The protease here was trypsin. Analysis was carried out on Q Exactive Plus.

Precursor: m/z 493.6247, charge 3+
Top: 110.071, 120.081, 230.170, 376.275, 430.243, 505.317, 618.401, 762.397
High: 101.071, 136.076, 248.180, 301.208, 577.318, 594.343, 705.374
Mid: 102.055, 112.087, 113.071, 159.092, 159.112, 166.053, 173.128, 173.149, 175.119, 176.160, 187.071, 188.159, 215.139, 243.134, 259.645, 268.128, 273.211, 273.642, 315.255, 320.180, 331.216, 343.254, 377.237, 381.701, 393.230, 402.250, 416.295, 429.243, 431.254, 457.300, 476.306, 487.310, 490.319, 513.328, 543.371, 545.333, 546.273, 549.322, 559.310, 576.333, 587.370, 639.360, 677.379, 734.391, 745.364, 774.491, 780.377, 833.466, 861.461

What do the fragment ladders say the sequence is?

Since the precursor at m/z 493.6247 has charge 3+, its neutral mass is 1477.852 Da.

y ions in order from the C-terminus, measured from water plus a proton (19.018):
y1 376.275: +357.257 = K(+229.16)
y2 505.317: +129.042 = E
y3 618.401: +113.084 = L/I
y? 774.491: +156.090 = a mass that would fit R, or G + V
End of the y ladder to MH+: 704.37 = a gap of unknown composition

b ladder (N-terminus first), start = proton (1.007):
b1 301.208: +300.201 = A with the terminal +229.16
b3 577.318: +276.110 = a mass that would fit E + F
b4 705.374: +128.056 = Q
b5 762.397: +57.023 = G
b6 861.461: +99.064 = V
MH+ minus water minus the last b ion: 599.39 = a gap of unknown composition

Result: (tmt)-A[276.110 Da]QGVLEK(tmt), incomplete where a mass is shown. I and L are not distinguished.

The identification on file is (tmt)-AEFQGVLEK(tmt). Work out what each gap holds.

- EF: calculated 276.111, observed 276.110
The whole peptide comes to 1477.855 Da, against 1477.852 measured.

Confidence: confident
Identified fragments:
y1	376.275
y2	505.317
y3	618.401
y5	774.491
b1	301.208
b3	577.318
b4	705.374
b5	762.397
b6	861.461
y2-H2O	487.310
b3-H2O	559.310
b5-NH3	745.364
a1	273.211
a2	402.250
a3	549.322
a4	677.379
a6	833.466
internal-LE-CO	215.139
internal-LE	243.134
imm Q	101.071
imm E	102.055
imm F	120.081
whole tag	230.170